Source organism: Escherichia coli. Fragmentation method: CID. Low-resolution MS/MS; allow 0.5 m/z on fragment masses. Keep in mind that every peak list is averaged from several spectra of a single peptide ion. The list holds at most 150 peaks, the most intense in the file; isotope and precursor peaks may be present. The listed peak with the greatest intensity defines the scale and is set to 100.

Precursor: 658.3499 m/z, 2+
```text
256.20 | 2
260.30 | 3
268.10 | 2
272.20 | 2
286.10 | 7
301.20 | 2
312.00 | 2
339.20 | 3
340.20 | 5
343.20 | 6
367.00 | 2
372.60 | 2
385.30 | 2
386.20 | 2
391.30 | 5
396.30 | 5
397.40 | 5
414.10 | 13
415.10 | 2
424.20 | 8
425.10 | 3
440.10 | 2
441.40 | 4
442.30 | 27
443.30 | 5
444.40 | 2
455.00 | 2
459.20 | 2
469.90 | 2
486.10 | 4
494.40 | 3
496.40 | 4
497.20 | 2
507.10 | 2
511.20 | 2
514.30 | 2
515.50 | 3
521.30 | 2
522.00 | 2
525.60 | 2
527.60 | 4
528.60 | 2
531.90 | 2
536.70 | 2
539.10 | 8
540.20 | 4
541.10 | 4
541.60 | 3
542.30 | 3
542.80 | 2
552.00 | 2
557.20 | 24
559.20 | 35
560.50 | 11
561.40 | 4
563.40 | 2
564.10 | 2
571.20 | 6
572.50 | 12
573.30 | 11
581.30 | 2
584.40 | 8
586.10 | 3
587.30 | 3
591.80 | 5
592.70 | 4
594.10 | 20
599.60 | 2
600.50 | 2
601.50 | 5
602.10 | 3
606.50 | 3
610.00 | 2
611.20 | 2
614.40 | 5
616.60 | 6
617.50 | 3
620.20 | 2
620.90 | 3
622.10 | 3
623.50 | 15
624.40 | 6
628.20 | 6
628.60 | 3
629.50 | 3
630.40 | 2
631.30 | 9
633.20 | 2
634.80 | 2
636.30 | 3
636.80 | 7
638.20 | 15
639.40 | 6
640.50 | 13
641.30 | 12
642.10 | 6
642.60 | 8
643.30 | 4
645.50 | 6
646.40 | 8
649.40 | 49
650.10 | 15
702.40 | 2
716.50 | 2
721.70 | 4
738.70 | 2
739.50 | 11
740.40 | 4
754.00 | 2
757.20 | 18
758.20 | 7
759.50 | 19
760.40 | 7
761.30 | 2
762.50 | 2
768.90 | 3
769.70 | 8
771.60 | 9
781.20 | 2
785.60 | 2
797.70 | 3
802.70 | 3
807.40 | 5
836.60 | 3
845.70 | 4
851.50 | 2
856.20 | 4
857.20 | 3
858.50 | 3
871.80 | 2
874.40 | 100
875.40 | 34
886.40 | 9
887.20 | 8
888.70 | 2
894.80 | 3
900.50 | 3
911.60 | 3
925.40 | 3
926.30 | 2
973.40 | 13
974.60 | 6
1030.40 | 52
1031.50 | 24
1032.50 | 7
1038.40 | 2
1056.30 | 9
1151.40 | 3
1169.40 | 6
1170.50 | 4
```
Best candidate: DGIGVDVTPAMLK, probability 0.99
Mods: none; Elemental formula: C57H98N14O19S; Theoretical neutral mass: 1314.6853 Da; Explained intensity: 51%; Bond coverage: 9 of 12; Source protein: Isocitrate dehydrogenase [NADP] (icd, P08200); Residues: 35-47; Stretches of unproven order: D1-G2, V7-T8, P9-A10
Assigned peaks:
* 874.40 = y8
* 1030.40 = y10
* 649.40 = parent-H2O^2+
* 559.20 = y5
* 875.40 = y8 isotope
* 442.30 = b5
* 1031.50 = y10 isotope
* 557.20 = b6
* 759.50 = y7
* 757.20 = b8
* 650.10 = parent-NH3^2+
* 638.20 = b7-H2O
* 414.10 = a5
* 973.40 = y9
* 572.50 = y11^2+
* 1056.30 = b11
* 424.20 = b5-H2O
* 758.20 = b8 isotope
* 760.40 = y7 isotope
* 286.10 = b3
* 343.20 = b4
* 1169.40 = b12
* 974.60 = y9 isotope
* 443.30 = b5 isotope
* 1170.50 = b12 isotope
* 425.10 = b5-H2O isotope
* 925.40 = b10